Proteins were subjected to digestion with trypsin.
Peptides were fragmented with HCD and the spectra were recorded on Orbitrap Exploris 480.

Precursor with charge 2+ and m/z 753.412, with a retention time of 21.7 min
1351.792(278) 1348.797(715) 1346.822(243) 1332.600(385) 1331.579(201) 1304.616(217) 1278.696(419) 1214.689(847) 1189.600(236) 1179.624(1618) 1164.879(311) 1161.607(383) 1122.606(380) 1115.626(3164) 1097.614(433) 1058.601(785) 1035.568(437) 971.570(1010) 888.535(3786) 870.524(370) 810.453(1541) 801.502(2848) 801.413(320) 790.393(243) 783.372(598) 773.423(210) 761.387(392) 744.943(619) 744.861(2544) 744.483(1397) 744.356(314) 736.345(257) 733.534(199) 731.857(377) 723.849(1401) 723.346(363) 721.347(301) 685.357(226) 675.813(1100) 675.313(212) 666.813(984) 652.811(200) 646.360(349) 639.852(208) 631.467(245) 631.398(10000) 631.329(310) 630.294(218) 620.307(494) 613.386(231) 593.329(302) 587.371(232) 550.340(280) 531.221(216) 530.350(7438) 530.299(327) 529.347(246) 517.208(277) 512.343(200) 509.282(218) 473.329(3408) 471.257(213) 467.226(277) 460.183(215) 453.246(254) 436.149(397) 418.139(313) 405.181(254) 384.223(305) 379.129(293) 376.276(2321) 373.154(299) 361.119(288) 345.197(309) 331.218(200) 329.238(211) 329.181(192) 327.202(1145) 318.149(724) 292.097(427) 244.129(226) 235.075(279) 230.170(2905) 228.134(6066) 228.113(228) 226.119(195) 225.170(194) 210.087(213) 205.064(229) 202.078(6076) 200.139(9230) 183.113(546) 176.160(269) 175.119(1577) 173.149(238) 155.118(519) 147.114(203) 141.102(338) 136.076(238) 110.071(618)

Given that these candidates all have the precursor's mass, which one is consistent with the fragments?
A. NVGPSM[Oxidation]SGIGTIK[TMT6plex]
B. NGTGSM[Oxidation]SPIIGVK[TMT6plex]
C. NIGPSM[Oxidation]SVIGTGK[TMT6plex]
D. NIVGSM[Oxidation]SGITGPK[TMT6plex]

It is D, NIVGSM[Oxidation]SGITGPK[TMT6plex]. Match counts for b and y ions: 1 for A, 1 for B, 4 for C and 16 for D.

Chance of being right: 99%
Fragment assignments: 631.398 -> y4; 200.139 -> a2; 530.350 -> y3; 228.134 -> b2; 888.535 -> y7; 473.329 -> y2; 1115.626 -> y10-64; 230.170 -> whole tag; 801.502 -> y6; 376.276 -> y1; 1179.624 -> y10; 744.483 -> y5; 327.202 -> b3; 971.570 -> y8-64; 1214.689 -> y11-64; 1058.601 -> y9-64; 1035.568 -> y8; 292.097 -> int. GSM[Oxidation]; 1278.696 -> y11; 1161.607 -> y10-18; 1122.606 -> y9; 870.524 -> y7-18; 384.223 -> b4; 379.129 -> int. GSM[Oxidation]S; 235.075 -> int. SM[Oxidation]; 405.181 -> int. M[Oxidation]SGI; 453.246 -> b5-18; 613.386 -> y4-18; 244.129 -> int. VGS; 509.282 -> y8-18^2; 471.257 -> b5; 639.852 -> y11^2; 512.343 -> y3-18; 226.119 -> int. VGS-18; 329.181 -> int. GITG